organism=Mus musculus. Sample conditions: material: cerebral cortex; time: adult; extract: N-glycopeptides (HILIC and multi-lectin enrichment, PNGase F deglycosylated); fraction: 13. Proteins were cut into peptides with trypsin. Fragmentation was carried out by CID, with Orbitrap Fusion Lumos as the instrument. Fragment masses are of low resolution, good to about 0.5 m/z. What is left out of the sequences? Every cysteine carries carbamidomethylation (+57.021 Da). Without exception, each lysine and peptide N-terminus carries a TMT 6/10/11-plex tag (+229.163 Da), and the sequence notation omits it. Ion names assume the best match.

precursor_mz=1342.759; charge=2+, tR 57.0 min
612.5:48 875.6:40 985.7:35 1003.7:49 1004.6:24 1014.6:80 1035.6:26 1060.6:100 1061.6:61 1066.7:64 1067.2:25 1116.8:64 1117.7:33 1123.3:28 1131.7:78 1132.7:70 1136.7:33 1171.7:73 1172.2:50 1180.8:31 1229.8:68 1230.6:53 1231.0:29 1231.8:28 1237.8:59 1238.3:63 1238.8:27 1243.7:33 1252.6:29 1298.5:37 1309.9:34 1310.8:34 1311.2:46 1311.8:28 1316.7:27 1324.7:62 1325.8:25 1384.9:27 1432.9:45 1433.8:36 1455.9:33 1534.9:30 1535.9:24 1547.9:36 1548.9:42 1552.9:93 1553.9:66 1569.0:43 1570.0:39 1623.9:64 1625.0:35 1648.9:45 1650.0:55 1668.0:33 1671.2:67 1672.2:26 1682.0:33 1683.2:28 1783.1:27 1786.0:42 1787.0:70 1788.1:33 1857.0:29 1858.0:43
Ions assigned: y6 (875.6), y7 (1003.7), y8 (1116.8), y9 (1229.8), y13 (1671.2), y14 (1786.0), y19++ (1123.3), y20++ (1171.7), b4 (612.5), b8 (1014.6), b10 (1243.7), b12 (1455.9), b13 (1569.0), b14 (1682.0), y7 M+1 (1004.6), y8 M+1 (1117.7), y13 M+1 (1672.2), b14 M+1 (1683.2)
Sequence: IPGN(deam)LSSDTQVLLLQSNNIAK (70%) or IPGNLSSDTEVLLLQSNNIAK (25%)
Another sequence also explains some of the peaks.